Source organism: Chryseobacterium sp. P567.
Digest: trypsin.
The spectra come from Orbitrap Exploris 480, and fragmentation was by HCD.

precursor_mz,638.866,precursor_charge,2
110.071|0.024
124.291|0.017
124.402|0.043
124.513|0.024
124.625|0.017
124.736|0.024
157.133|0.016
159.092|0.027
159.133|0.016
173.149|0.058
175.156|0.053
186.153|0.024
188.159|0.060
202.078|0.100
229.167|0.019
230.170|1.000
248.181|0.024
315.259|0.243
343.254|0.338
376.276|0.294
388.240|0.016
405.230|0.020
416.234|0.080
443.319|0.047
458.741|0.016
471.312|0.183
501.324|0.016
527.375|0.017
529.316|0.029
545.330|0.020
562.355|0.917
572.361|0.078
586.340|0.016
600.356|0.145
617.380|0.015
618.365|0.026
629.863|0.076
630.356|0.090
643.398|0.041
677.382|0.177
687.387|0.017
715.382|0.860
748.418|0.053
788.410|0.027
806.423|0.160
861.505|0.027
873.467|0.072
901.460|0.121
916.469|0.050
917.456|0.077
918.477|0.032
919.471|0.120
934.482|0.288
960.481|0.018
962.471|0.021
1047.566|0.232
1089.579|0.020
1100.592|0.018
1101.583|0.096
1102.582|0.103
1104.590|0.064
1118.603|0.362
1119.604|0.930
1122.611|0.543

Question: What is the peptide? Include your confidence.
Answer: (+229.16)-GEIGEWK(+229.16) - 0.95

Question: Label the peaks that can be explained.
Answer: 376.28 = y1, 562.36 = y2, 748.42 = y4, 861.51 = y5, 416.23 = b2, 529.32 = b3, 586.34 = b4, 715.38 = b5, 901.46 = b6, 545.33 = y2-NH3, 388.24 = a2, 501.32 = a3, 687.39 = a5, 873.47 = a6, 629.86 = prec-H2O++, 630.36 = prec-NH3++, 159.09 = Imm-W, 230.17 = cleaved tag

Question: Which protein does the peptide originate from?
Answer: Alanine--tRNA ligase (alaS, A0A0N0ZZ14, Chryseobacterium indologenes), residues 754 to 760.